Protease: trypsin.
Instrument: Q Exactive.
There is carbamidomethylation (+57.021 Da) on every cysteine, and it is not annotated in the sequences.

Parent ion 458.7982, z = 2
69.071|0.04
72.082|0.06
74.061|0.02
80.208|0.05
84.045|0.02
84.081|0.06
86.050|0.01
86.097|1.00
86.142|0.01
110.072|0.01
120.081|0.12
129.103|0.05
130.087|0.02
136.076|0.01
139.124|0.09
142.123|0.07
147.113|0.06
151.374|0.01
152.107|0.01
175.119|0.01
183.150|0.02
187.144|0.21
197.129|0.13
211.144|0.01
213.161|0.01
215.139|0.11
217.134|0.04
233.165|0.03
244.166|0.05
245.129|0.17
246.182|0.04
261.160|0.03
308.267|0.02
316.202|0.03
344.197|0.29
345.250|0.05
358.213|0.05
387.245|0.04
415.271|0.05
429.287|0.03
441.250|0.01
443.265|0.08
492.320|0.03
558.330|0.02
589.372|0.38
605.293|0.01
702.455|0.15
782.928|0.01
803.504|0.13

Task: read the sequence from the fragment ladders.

Precursor m/z = 458.7982, charge = 2+, neutral mass = 915.582 Da.

y series from the C-terminal end, starting value H2O + H+ (19.018):
y1 147.113: +128.095 = K
y2 246.182: +99.069 = V
y3 345.250: +99.068 = V
y4 492.320: +147.070 = F
y5 589.372: +97.052 = P
y6 702.455: +113.083 = L/I
y7 803.504: +101.049 = T
From: last y ion; to: whole peptide (MH+); difference: 113.09 = L/I

Sequence matched: ITLPFVVK (theoretical mass 915.579 Da). Telling L from I takes more than these masses.

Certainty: 0.99
Fragment annotation:
* 72.082 = imm. V
* 74.061 = imm. T
* 84.081 = imm. K-NH3
* 86.097 = imm. L/I
* 120.081 = imm. F
* 129.103 = y1-H2O
* 130.087 = y1-NH3
* 147.113 = y1
* 183.150 = internal LP-CO
* 187.144 = a2
* 197.129 = b2-H2O
* 211.144 = internal LP
* 215.139 = b2
* 217.134 = internal PF-CO
* 245.129 = internal PF
* 246.182 = y2
* 344.197 = internal PFV
* 345.250 = y3
* 358.213 = internal LPF
* 443.265 = internal PFVV
* 492.320 = y4
* 589.372 = y5
* 702.455 = y6
* 803.504 = y7